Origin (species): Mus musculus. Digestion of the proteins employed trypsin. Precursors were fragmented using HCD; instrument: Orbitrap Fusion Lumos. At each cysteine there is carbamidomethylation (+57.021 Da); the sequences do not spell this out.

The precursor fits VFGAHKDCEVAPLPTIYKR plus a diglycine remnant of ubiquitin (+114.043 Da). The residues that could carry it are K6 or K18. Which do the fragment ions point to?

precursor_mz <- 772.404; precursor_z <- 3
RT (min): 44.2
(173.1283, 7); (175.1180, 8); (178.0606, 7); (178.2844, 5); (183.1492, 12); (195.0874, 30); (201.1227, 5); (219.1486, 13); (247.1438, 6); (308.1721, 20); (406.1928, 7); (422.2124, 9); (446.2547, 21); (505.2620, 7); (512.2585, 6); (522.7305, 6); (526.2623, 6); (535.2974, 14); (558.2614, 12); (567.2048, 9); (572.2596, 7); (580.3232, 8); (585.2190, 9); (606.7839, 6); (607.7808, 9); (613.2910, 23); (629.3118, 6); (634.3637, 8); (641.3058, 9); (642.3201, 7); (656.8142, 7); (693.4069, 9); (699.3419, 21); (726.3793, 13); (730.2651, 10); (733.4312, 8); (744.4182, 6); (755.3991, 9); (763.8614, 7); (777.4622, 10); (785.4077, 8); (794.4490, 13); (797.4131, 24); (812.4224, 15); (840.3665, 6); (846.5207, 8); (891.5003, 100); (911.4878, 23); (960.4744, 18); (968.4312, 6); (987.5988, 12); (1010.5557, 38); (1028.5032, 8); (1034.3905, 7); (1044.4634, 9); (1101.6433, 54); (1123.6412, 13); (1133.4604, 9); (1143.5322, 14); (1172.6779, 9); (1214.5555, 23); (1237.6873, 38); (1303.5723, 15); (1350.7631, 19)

The fragment evidence, y6 at 891.5003, y8 at 1101.6433 and b11 at 1214.5555, agrees with K18 but not with K6. The position is K18, as in VFGAHKDCEVAPLPTIYK[+114.0429]R.

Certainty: confident, 99%
Fragment assignments: 175.1180 y1, 580.3232 y3, 693.4069 y4, 794.4490 y5, 891.5003 y6, 446.2547 y6^2, 1101.6433 y8, 1172.6779 y9, 247.1438 b2, 512.2585 b5, 1044.4634 b9, 522.7305 b9^2, 1143.5322 b10, 572.2596 b10^2, 1214.5555 b11, 607.7808 b11^2, 219.1486 a2